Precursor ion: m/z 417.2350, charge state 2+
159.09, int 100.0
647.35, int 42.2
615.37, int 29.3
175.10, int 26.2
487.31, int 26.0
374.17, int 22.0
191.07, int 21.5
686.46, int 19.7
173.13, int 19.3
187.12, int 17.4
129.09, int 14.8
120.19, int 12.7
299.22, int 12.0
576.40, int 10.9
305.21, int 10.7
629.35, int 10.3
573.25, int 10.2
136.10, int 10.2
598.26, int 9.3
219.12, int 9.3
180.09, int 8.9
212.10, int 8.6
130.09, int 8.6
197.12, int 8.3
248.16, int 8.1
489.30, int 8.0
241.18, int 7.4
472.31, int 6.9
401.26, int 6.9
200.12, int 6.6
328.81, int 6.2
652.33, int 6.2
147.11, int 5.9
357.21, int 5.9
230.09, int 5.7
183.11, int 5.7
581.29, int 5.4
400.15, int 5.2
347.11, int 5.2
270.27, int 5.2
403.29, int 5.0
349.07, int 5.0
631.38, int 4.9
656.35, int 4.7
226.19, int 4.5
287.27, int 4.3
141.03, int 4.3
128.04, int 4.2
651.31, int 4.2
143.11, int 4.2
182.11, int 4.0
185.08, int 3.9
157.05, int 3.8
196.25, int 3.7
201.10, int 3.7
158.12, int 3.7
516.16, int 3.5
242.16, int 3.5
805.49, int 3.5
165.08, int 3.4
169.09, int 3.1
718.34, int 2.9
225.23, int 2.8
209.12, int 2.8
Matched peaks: 175.10 -> y1 +R, 374.17 -> y3 +AQ, 487.31 -> y4 +I, 615.37 -> y5 +Q, 686.46 -> y6 +A, 219.12 -> b2 +FA, 347.11 -> b3 +Q, 357.21 -> y3-NH3, 191.07 -> a2, 631.38 -> a6
Hits:
* FAQIAQR (0.99)
Chemical formula: C37H60N12O10
Share of listed intensity explained: 26%
Bonds covered: 5 of 6
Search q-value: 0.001
Taxon: Mycolicibacterium smegmatis
Stretches of unproven order: A5-Q6

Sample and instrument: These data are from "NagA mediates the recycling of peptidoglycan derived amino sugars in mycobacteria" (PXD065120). Sample: Mycolicibacterium smegmatis. Sample details: material: whole cells; medium: Middlebrook 7H9; time: mid-exponential phase (OD600 0.8); genotype: nagA deletion mutant. Cleaved with trypsin. Data acquired on Orbitrap Fusion. The fragment scans are low resolution (about ±0.5 m/z).